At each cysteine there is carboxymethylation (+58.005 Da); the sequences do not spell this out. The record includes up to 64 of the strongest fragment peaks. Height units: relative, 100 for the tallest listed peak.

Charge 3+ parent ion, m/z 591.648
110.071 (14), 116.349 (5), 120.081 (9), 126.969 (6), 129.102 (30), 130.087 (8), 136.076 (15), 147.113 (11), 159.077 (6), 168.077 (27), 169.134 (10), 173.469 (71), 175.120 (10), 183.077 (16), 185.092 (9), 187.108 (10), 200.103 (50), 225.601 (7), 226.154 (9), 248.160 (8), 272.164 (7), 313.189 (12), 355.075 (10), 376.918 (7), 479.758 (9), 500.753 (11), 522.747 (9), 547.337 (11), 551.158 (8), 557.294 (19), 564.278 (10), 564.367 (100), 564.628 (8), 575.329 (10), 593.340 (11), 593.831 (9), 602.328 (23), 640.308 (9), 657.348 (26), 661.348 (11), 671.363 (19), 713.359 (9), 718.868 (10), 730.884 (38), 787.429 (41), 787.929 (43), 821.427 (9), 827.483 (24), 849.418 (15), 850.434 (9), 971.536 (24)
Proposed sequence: AQLFENVGSPKPVSSGR
How sure: 90%
Modifications: none; Formula: C77H125N23O25; Matched intensity: 35%; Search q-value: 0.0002; Protein's organism: Homo sapiens; Measured neutral mass: 1771.922 Da; Residues whose order the peaks leave open: A1-Q2, E5-V7, G8-S9, P10-K11, P12-G16
Annotation: 200.10 [b2], 787.93 [y15²⁺+i], 787.43 [y15²⁺], 730.88 [y14²⁺], 657.35 [y13²⁺], 827.48 [y8], 971.54 [y10], 602.33 [y6], 183.08 [b2-NH3], 313.19 [b3], 175.12 [y1], 120.08 [immonium F]

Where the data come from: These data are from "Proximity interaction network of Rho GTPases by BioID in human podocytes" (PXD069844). The sample derives from Homo sapiens. Experimental condition: material: immortalized podocytes, streptavidin pulldown; treatment: BioID bait Rac1; genotype: nucleotide-free mutant. Enzyme: trypsin. Data acquired on Orbitrap Fusion.